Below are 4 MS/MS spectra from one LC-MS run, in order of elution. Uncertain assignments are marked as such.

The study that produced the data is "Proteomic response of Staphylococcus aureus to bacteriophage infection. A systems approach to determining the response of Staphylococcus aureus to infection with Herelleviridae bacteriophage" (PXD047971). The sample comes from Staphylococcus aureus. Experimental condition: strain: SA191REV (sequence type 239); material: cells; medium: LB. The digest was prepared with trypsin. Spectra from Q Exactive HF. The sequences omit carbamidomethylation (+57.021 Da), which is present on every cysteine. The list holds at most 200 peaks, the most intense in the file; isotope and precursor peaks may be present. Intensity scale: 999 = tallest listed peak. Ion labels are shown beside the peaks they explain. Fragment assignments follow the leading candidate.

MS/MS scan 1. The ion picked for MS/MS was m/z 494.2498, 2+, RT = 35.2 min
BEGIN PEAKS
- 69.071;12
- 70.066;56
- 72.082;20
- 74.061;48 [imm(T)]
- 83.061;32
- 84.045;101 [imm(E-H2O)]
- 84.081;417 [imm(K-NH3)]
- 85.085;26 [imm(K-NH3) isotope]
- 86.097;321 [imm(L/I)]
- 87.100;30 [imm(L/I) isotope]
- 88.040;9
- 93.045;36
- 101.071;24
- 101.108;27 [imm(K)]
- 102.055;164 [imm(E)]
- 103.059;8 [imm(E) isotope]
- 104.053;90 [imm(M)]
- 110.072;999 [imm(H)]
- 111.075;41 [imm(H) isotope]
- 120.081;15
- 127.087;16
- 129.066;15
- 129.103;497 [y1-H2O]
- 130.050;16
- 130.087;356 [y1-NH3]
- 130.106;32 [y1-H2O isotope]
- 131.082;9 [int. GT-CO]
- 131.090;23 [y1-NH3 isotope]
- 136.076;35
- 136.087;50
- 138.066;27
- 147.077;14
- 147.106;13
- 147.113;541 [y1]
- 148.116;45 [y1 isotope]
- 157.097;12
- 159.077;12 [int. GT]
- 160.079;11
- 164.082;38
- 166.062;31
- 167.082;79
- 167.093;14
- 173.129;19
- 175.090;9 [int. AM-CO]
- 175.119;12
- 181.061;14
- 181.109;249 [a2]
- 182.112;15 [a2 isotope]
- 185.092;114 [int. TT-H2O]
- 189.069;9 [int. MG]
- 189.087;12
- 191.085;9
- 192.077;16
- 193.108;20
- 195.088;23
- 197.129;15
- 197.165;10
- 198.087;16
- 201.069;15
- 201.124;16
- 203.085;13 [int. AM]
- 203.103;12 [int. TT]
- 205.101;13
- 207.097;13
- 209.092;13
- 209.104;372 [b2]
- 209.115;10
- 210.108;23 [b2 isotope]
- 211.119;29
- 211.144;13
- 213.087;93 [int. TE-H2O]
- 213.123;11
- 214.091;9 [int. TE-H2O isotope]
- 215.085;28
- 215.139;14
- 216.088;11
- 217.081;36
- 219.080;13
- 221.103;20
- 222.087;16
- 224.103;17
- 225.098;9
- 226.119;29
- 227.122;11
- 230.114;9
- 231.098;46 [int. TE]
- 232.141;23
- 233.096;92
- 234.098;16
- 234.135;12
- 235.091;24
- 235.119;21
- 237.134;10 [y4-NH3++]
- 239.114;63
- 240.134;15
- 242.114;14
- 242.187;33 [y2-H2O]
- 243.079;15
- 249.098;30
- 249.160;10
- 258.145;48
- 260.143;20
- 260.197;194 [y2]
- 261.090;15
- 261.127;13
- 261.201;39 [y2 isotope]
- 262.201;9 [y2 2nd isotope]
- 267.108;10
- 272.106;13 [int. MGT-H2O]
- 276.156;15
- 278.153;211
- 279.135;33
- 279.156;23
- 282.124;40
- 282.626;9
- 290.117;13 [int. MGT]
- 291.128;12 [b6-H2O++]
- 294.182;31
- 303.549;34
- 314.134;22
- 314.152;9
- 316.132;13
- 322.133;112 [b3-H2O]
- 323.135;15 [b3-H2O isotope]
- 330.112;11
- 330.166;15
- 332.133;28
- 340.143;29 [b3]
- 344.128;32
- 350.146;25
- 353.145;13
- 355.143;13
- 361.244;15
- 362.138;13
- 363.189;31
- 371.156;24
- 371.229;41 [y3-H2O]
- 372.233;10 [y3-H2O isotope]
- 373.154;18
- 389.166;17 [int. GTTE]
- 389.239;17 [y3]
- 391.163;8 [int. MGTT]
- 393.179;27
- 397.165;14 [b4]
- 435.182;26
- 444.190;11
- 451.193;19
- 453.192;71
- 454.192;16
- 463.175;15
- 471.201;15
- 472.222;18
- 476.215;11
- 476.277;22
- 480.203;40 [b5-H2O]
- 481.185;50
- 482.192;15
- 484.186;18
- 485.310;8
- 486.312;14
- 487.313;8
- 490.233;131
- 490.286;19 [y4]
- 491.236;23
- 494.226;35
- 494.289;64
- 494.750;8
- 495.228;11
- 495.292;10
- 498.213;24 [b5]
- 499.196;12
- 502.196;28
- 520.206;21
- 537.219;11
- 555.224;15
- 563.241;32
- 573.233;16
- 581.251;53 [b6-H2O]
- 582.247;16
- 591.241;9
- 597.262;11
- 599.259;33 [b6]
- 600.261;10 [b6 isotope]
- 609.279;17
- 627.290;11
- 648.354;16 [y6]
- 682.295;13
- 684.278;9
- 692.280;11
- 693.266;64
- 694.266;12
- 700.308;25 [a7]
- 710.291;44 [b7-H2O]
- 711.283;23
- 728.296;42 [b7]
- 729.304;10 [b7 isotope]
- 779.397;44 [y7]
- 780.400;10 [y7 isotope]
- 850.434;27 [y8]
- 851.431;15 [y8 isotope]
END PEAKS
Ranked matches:
#1 HAMGTTEIK (confident)
Calculated monoisotopic mass: 986.4855 Da
Order taken from the database: none
Apparently also in the isolation window: EMTHPDMK, charge 2, m/z 494.72; its peaks: 261.090 -> b2, 278.153 -> y2, 362.138 -> b3, 393.179 -> y3, 490.233 -> y4, 499.196 -> b4, 627.290 -> y5

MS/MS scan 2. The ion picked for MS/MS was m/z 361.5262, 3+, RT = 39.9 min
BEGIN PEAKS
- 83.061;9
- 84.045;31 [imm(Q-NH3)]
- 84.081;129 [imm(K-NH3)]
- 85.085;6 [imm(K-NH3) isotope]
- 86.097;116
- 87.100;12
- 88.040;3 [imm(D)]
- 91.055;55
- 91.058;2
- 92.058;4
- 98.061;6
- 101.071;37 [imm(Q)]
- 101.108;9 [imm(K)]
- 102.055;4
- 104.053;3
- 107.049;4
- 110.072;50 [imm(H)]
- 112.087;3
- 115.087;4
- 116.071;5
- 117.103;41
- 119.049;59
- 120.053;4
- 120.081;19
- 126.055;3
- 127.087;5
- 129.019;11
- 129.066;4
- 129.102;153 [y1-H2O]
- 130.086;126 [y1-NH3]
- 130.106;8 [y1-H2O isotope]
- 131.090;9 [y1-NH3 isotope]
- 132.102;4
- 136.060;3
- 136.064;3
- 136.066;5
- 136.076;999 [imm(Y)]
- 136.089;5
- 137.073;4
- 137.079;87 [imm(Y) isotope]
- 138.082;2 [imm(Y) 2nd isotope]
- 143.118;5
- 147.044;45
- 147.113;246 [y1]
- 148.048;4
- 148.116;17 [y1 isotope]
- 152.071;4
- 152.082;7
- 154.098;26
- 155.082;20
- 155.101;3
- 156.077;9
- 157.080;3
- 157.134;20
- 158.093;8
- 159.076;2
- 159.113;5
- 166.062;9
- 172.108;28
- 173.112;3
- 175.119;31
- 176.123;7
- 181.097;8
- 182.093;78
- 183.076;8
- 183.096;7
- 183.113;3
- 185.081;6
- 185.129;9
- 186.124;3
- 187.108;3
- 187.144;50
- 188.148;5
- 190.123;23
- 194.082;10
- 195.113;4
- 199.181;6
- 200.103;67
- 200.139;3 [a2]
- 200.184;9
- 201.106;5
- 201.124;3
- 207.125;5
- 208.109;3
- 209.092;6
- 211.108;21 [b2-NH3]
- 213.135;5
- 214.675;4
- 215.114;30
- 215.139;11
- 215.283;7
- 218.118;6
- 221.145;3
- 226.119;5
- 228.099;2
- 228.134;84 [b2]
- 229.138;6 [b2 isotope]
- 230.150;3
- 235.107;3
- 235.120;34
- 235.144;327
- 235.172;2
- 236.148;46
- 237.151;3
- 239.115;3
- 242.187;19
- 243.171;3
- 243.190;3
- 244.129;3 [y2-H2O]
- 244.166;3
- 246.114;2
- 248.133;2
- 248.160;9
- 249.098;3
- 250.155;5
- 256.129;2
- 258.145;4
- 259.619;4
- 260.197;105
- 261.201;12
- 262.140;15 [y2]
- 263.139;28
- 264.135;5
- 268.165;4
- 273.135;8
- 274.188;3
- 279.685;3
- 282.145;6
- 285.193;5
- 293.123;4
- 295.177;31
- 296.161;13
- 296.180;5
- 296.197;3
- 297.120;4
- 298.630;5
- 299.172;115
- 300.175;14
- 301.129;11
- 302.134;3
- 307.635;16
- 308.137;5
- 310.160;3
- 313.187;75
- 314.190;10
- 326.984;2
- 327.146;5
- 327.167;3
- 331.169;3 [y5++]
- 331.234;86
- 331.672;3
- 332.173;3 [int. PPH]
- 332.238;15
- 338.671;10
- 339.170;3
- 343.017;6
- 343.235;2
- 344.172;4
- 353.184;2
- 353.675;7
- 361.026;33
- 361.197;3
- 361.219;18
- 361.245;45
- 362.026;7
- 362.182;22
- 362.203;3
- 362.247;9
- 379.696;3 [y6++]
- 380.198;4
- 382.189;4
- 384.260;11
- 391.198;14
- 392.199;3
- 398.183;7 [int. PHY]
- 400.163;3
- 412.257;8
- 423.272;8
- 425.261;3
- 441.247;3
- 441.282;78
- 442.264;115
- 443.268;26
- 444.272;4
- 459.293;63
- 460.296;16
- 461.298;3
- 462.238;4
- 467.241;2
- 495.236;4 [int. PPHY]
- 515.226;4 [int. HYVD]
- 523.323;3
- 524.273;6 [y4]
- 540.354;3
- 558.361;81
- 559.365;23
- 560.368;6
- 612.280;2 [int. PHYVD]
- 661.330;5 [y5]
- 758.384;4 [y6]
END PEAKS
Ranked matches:
#1 VQPPHYVDK (fairly confident)
Calculated monoisotopic mass: 1081.5556 Da
Order taken from the database: V1-Q2, Y6-V7

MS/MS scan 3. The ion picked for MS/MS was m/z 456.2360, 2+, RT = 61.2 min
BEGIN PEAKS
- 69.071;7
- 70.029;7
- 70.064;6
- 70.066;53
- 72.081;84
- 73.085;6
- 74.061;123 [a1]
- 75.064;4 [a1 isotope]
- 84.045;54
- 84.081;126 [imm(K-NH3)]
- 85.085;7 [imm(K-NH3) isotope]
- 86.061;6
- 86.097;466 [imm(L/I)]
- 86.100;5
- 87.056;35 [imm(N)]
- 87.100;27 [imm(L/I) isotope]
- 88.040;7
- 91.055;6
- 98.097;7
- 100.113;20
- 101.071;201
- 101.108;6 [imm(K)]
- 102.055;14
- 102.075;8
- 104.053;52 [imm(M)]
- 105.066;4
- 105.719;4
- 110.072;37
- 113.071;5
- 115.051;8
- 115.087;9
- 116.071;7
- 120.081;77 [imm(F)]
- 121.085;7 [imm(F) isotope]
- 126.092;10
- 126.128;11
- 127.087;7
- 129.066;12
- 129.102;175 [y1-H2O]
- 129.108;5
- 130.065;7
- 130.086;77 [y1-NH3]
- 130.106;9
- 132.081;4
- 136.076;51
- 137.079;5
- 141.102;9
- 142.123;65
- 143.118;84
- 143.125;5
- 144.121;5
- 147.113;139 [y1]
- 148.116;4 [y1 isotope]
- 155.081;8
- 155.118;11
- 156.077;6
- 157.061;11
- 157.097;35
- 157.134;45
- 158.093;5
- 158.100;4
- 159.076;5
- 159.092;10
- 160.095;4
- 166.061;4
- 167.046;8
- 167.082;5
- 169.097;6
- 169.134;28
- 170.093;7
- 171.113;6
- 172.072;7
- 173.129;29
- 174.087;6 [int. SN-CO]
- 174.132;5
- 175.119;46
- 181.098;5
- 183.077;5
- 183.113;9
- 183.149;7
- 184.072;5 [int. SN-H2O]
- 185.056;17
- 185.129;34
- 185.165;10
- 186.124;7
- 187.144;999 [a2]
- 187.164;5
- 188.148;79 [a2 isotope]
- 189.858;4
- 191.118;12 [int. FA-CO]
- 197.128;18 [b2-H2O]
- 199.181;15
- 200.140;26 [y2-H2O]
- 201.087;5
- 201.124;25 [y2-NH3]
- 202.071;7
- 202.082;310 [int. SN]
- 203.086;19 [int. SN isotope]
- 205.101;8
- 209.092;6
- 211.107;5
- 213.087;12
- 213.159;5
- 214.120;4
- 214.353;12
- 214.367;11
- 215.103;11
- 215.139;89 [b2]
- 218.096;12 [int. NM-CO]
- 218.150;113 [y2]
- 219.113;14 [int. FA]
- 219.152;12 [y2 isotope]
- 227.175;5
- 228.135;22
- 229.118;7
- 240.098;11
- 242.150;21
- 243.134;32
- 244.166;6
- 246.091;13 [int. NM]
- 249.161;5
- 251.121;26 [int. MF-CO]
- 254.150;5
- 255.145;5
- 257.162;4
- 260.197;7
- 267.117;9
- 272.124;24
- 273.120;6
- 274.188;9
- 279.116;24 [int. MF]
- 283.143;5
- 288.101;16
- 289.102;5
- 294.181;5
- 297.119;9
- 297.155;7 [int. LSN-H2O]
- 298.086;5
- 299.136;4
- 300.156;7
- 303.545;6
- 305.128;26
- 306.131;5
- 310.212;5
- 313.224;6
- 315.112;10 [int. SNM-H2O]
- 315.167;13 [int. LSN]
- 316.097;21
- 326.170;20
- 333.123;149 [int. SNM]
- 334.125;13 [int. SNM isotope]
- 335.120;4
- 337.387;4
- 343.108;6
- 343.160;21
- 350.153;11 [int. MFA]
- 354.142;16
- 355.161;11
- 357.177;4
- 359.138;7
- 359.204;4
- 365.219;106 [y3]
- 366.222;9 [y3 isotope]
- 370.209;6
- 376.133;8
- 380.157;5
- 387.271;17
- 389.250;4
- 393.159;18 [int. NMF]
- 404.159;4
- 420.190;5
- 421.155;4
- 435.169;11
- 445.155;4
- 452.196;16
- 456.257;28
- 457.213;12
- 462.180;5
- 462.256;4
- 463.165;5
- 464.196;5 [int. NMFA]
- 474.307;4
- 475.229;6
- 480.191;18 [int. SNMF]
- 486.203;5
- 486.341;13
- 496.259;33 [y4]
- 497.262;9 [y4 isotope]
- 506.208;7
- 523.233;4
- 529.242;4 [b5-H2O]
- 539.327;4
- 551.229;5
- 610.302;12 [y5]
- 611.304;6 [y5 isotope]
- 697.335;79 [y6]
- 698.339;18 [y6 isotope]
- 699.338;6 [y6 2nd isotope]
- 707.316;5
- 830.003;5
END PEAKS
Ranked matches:
#1 TLSNMFAK (confident)
Calculated monoisotopic mass: 910.4582 Da
Order taken from the database: T1-L2

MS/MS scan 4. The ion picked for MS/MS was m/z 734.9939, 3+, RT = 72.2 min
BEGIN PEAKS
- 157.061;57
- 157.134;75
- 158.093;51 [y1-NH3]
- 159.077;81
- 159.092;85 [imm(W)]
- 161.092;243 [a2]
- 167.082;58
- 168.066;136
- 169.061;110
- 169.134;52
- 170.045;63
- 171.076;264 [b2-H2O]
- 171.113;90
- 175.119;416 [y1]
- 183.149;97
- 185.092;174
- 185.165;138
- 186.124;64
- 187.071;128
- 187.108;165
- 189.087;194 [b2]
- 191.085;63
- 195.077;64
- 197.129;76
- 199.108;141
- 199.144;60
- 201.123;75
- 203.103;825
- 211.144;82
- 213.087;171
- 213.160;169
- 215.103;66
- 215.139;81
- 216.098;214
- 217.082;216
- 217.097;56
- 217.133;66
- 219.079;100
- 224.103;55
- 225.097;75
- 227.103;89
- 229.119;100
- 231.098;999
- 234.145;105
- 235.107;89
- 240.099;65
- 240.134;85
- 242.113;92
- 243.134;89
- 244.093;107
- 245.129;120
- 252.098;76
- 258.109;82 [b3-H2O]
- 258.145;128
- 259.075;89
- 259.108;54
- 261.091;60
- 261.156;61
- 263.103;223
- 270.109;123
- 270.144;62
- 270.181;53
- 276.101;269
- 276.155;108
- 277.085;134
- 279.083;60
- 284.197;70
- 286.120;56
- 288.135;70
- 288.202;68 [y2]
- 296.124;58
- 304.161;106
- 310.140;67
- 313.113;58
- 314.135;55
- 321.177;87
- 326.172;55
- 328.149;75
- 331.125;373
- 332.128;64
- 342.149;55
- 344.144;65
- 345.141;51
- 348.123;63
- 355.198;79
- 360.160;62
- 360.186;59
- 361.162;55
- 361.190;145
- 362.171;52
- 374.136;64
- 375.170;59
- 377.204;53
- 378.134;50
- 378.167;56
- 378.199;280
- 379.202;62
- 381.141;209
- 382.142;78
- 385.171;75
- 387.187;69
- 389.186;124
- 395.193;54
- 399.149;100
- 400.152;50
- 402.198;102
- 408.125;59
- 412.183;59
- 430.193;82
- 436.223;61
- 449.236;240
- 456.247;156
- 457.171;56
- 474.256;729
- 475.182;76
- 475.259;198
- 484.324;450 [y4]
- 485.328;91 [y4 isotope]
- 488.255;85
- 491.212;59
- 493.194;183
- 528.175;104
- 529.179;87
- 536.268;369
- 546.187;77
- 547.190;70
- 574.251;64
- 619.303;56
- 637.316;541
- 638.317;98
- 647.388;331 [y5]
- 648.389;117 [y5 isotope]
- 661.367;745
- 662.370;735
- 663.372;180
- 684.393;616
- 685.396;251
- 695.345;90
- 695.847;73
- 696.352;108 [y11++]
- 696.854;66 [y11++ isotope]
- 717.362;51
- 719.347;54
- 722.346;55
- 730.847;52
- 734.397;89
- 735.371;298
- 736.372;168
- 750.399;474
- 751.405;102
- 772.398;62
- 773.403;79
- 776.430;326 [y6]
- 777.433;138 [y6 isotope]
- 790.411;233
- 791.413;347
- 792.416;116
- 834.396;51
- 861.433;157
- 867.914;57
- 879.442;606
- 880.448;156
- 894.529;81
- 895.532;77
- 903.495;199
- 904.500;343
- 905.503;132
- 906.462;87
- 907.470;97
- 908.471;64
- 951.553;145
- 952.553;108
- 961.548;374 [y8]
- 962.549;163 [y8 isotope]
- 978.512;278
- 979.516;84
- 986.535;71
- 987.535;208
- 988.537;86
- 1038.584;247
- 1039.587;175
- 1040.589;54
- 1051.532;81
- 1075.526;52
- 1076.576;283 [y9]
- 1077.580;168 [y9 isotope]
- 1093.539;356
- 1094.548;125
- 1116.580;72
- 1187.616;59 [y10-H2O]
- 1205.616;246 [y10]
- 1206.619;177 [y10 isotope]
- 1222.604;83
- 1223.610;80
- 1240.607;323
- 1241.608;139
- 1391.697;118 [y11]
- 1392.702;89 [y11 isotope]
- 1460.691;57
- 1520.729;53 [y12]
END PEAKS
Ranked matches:
#1 TSSEM[Oxidation]MEWEDGKEYPVIR (tentative)
#2 TSSEMM[Oxidation]EWEDGKEYPVIR (tentative)
Too few site-determining ions to place the modification firmly.
Apparently also in the isolation window: TEFDVELTSAGSSK, charge 2, m/z 735.85; its peaks: 231.098 -> b2, 234.145 -> y2, 321.177 -> y3, 378.167 -> b3, 378.199 -> y4, 449.236 -> y5, 493.194 -> b4, 536.268 -> y6, 637.316 -> y7, 750.399 -> y8, 879.442 -> y9, 978.512 -> y10, 1093.539 -> y11, 1240.607 -> y12